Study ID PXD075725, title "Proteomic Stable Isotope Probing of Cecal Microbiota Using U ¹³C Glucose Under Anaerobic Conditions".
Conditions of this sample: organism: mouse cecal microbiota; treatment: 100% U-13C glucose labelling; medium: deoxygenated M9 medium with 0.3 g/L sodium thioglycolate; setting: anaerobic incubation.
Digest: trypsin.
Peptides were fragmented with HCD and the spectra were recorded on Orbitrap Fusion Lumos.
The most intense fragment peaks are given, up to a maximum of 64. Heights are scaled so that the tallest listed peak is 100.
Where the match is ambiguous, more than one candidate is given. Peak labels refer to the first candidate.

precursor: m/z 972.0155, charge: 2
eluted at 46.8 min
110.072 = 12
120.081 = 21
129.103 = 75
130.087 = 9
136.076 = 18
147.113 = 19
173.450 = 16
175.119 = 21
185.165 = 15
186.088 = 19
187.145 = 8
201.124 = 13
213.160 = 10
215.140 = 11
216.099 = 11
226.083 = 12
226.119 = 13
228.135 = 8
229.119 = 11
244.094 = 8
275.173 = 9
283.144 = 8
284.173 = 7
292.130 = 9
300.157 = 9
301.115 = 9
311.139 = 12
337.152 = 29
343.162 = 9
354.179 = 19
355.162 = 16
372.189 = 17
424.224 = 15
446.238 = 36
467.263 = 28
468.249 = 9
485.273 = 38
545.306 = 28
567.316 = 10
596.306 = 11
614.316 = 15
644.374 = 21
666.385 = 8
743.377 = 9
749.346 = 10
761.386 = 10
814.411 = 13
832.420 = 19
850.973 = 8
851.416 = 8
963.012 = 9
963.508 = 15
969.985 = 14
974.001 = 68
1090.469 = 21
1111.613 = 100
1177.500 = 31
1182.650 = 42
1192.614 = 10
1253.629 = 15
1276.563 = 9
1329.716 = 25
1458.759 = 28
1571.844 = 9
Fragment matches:
120.081 → imm F
129.103 → y1-H2O
130.087 → y1-NH3
147.113 → y1
185.165 → internal-IV-CO
201.124 → y2-NH3
213.160 → internal-IV
216.099 → a2
226.083 → b2-H2O
244.094 → b2
275.173 → y3
354.179 → b3-H2O
355.162 → b3-NH3
372.189 → b3
446.238 → y5
467.263 → b4-H2O
468.249 → b4-NH3
485.273 → b4
545.306 → y6
567.316 → internal-PEQIV
596.306 → b5-H2O
614.316 → b5
644.374 → y7
666.385 → internal-PEQIVV
743.377 → b6-H2O
761.386 → b6
814.411 → b7-H2O
832.420 → b7
963.012 → precursor-H2O++
963.508 → precursor-NH3++
1111.613 → y11
1182.650 → y12
1329.716 → y13
1458.759 → y14
1571.844 → y15
Suggested sequence: ENKIEFAPEQIVVGNGAK
Match probability: 99%
Theoretical neutral mass: 1942.0160 Da
Precursor error: +0.2 ppm
Bonds covered: 11 of 17
Order not shown by the fragments: E1-N2, P8-I11, G14-N15, G16-A17